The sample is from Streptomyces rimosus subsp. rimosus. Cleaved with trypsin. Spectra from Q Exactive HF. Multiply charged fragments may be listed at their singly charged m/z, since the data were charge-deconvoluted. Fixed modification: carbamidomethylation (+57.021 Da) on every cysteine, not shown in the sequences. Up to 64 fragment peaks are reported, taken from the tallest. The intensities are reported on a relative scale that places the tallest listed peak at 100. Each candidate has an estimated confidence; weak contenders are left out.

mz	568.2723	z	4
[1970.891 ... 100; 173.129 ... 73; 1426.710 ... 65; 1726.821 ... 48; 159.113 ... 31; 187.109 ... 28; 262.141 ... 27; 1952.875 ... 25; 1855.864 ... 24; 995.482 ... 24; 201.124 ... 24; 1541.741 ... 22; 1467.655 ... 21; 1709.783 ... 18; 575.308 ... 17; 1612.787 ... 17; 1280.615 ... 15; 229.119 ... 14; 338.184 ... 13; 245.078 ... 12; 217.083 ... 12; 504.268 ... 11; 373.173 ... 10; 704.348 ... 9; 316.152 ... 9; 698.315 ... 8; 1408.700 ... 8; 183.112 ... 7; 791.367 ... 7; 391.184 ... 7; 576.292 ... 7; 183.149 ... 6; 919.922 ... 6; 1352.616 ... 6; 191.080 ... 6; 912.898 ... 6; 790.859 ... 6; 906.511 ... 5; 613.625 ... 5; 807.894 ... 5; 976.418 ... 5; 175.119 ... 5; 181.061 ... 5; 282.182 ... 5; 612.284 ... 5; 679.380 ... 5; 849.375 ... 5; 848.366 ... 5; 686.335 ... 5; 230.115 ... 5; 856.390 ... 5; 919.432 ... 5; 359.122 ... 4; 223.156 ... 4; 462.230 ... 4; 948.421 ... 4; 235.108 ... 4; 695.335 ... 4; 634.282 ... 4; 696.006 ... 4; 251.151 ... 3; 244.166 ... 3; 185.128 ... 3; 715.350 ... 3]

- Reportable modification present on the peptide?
  No modification to report.

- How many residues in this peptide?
  Number of residues: 20.

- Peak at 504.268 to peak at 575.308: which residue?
  The gap comes to 71.040. The residue that fits is alanine (A), residue mass 71.037.

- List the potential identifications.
    VSLDENADFRQPGHEALEDK [very strong]

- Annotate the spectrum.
  a2 (159.113), int. SL-CO (173.129), int. SL-H2O (183.112), int. AL (185.128), b2 (187.109), int. SL (201.124), int. DE-CO (217.083), int. LD (229.119), int. DE (245.078), y2 (262.141), b3-H2O (282.182), int. SLD (316.152), int. DEN (359.122), y3-H2O (373.173), y3 (391.184), y4 (504.268), y5 (575.308), y6-H2O (686.335), y18+++ (695.335), y6 (704.348), y16-H2O++ (919.432), y16-NH3++ (919.922), y9 (995.482), y12-H2O (1408.700), y12 (1426.710), y13 (1541.741), y14 (1612.787), y15-NH3 (1709.783), y15 (1726.821), y16 (1855.864), y17-H2O (1952.875), y17 (1970.891)

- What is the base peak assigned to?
  The ion observed at m/z 1970.891 is y17. It represents the last 17 residues (DENADFRQPGHEALEDK), charge 1+.

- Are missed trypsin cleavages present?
  1, C-terminal to R10.

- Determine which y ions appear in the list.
  y2, y3, y4, y5, y6, y9, y12, y13, y14, y15, y16, y17 and y18.